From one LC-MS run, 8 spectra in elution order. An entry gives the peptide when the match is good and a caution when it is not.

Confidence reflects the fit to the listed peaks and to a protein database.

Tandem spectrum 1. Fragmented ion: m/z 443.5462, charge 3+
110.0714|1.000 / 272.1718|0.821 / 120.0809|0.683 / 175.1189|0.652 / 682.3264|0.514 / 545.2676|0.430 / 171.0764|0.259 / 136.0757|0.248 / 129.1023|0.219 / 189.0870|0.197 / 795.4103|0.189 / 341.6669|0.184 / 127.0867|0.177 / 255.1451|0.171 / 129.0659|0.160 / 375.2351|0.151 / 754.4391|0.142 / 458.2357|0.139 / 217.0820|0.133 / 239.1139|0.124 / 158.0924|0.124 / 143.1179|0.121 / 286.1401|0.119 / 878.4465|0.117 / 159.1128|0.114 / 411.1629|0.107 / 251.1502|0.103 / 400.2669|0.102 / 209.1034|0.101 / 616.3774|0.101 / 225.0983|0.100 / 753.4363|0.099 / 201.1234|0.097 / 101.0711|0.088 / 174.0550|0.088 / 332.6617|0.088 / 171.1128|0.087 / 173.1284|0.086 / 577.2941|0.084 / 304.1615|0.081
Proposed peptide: TDGLM(ox)IHSGEPR
Probability: 99%
What each peak is:
175.1189  y1
272.1718  y2
458.2357  y4
545.2676  y5
682.3264  y6
341.6669  y6(2+)
795.4103  y7
217.0820  b2
158.0924  y1-17
255.1451  y2-17
332.6617  y6-18(2+)
878.4465  y8-64
189.0870  a2
143.1179  internal GL-28
171.1128  internal GL
225.0983  internal HS
251.1502  internal IH
286.1401  internal DGL
411.1629  internal HSGE
110.0714  immonium H

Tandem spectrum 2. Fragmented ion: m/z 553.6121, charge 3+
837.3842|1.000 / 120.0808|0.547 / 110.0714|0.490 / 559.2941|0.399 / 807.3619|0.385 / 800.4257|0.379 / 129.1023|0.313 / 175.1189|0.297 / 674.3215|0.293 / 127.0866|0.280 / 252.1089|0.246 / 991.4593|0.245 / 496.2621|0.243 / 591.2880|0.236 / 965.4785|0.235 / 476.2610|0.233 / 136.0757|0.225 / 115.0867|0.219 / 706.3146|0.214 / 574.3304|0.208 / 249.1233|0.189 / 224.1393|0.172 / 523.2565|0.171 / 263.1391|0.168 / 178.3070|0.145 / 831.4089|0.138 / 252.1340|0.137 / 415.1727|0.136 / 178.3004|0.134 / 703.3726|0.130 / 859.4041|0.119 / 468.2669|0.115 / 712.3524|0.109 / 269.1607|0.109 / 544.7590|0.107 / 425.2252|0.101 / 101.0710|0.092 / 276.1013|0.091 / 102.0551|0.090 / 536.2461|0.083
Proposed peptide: RGPNAFSEPETQAVR
Probability: 90%
What each peak is:
175.1189  y1
574.3304  y5
703.3726  y6
800.4257  y7
425.2252  b4
496.2621  b5
859.4041  b8
712.3524  b7-18
468.2669  a5
831.4089  a8
101.0710  immonium Q
102.0551  immonium E
120.0808  immonium F

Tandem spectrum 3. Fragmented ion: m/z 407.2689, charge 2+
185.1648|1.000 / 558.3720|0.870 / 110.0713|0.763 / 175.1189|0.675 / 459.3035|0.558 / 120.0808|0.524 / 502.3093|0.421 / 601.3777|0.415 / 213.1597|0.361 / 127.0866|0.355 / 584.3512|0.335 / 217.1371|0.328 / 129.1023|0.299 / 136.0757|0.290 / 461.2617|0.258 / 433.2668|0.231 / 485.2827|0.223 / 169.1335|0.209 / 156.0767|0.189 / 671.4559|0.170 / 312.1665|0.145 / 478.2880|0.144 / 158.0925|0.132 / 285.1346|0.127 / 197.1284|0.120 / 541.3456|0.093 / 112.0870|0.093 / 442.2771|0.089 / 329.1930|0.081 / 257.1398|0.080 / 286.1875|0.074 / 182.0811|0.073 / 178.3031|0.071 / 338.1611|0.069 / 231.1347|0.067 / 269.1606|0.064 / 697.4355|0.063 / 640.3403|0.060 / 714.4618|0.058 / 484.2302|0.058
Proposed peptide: VLVGVK(carb)R
Probability: 85%
What each peak is:
175.1189  y1
502.3093  y4
601.3777  y5
714.4618  y6
213.1597  b2
158.0925  y1-17
329.1930  y2-17
485.2827  y4-17
584.3512  y5-17
697.4355  y6-17
185.1648  a2
112.0870  immonium R-17

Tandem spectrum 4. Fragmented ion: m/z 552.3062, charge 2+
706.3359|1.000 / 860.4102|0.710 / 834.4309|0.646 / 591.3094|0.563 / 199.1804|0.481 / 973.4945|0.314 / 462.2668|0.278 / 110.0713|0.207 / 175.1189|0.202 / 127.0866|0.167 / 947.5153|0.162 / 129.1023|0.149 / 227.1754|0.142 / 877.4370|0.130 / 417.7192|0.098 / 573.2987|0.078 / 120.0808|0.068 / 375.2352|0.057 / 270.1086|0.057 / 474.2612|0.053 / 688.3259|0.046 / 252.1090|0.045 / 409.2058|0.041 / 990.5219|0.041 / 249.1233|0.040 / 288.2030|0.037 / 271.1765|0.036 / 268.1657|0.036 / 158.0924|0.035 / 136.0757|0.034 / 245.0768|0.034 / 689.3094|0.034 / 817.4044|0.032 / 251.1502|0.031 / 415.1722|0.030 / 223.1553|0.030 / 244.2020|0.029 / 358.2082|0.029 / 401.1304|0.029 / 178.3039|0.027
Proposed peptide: (carb)-ILKDESSLR
Probability: 85%
Other possibilities: ILK(carb)DESSLR (prob. 5%)
What each peak is, taking the likeliest candidate:
175.1189  y1
288.2030  y2
375.2352  y3
462.2668  y4
591.3094  y5
706.3359  y6
834.4309  y7
417.7192  y7(2+)
947.5153  y8
474.2612  y8(2+)
158.0924  y1-17
271.1765  y2-17
358.2082  y3-17
573.2987  y5-18
688.3259  y6-18
689.3094  y6-17
817.4044  y7-17
409.2058  y7-17(2+)
129.1023  a1
245.0768  internal DE

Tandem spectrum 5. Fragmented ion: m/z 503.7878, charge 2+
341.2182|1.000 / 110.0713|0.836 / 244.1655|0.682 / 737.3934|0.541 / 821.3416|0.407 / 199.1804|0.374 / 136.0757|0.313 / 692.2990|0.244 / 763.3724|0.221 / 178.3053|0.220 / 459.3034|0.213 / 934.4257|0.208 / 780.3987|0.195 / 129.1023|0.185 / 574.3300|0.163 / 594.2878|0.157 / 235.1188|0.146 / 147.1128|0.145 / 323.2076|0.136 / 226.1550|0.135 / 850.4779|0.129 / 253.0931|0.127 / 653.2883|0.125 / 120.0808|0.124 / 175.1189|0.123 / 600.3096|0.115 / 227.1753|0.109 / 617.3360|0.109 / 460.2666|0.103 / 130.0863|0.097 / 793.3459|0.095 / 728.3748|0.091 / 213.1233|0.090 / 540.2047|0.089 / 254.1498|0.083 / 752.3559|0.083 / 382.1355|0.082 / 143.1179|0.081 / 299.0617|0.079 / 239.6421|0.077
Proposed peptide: (carb)-ILYDVKGR
Probability: 20%
Other possibilities: ILYDVK(carb)GR (prob. 5%)
What each peak is, taking the likeliest candidate:
175.1189  y1
459.3034  y4
574.3300  y5
737.3934  y6
850.4779  y7
129.1023  a1
136.0757  immonium Y

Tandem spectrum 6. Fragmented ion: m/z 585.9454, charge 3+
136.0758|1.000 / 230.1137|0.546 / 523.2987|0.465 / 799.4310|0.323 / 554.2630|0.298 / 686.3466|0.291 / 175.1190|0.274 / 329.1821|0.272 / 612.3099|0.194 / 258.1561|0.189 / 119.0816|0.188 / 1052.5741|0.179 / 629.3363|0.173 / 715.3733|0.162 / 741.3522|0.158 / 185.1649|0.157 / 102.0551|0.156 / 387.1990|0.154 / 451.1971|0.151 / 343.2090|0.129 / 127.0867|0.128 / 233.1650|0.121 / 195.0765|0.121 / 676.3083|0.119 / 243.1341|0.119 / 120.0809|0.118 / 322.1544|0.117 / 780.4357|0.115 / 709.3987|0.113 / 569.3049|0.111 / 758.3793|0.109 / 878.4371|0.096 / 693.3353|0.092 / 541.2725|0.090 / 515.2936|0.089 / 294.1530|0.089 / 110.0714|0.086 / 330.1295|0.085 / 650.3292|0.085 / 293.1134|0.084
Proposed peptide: TQVIEEAYEAK(carb)EM(ox)R
Probability: 40%
What each peak is:
175.1190  y1
322.1544  y2
451.1971  y3
693.3353  y5
230.1137  b2
329.1821  b3
258.1561  y2-64
387.1990  y3-64
629.3363  y5-64
676.3083  y5-17
758.3793  y6-64
330.1295  internal EEA
102.0551  immonium E
136.0758  immonium Y

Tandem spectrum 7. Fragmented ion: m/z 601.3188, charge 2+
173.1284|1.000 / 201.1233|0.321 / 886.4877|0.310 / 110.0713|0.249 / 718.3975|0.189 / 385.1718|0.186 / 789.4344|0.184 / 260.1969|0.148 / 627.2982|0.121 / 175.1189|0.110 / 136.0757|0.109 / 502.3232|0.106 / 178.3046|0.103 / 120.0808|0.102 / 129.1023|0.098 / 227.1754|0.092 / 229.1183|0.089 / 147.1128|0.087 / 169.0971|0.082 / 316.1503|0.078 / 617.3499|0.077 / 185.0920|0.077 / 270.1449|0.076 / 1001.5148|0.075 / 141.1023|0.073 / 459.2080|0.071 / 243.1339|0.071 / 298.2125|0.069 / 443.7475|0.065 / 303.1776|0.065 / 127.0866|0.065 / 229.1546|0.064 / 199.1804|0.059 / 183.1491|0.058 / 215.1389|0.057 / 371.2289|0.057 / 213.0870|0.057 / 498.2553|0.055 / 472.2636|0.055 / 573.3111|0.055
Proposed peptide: SLDPATDLELK
Probability: 99%
What each peak is:
147.1128  y1
260.1969  y2
502.3232  y4
617.3499  y5
718.3975  y6
789.4344  y7
886.4877  y8
443.7475  y8(2+)
1001.5148  y9
201.1233  b2
316.1503  b3
129.1023  y1-18
371.2289  y3-18
173.1284  a2
141.1023  internal PA-28
169.0971  internal PA
185.0920  internal DP-28
213.0870  internal DP
215.1389  internal LE-28
229.1183  internal LD
243.1339  internal LE
270.1449  internal PAT
385.1718  internal DPAT
459.2080  internal TDLE
498.2553  internal PATDL
627.2982  internal PATDLE

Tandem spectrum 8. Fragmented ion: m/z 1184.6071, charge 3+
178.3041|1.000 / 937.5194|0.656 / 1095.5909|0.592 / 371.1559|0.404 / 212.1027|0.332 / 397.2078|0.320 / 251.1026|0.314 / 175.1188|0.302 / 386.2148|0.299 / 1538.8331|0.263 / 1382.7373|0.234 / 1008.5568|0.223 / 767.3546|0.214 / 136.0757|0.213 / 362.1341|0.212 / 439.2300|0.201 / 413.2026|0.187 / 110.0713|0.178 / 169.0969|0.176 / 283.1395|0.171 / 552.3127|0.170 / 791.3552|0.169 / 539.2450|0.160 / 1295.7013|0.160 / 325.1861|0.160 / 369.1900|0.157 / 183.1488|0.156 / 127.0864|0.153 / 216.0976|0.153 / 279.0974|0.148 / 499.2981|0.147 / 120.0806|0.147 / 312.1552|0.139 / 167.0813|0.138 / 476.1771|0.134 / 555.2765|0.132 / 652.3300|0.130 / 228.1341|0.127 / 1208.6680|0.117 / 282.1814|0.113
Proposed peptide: DYTNPSLPTGDPALDSALAIGVSSISAPNLNLPNR selected as M+1
Probability: 90%
What each peak is:
175.1188  y1
386.2148  y3
499.2981  y4
937.5194  y8
1008.5568  y9
1095.5909  y10
1208.6680  y11
1295.7013  y12
1382.7373  y13
1538.8331  y15
279.0974  b2
791.3552  b7
369.1900  y3-17
362.1341  b3-18
476.1771  b4-18
251.1026  a2
169.0969  internal PA
212.1027  internal NP
216.0976  internal TN
228.1341  internal NL
282.1814  internal PAL
283.1395  internal APN
325.1861  internal PNL
371.1559  internal PTGD
397.2078  internal DPAL
439.2300  internal PNLN
539.2450  internal PTGDPA
552.3127  internal PNLNL
555.2765  internal PALDSA
136.0757  immonium Y

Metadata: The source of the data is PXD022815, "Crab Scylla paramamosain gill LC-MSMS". Taxonomy: Scylla paramamosain. The proteins had been digested by trypsin. Acquisition details: instrument Orbitrap Fusion Lumos, fragmentation HCD.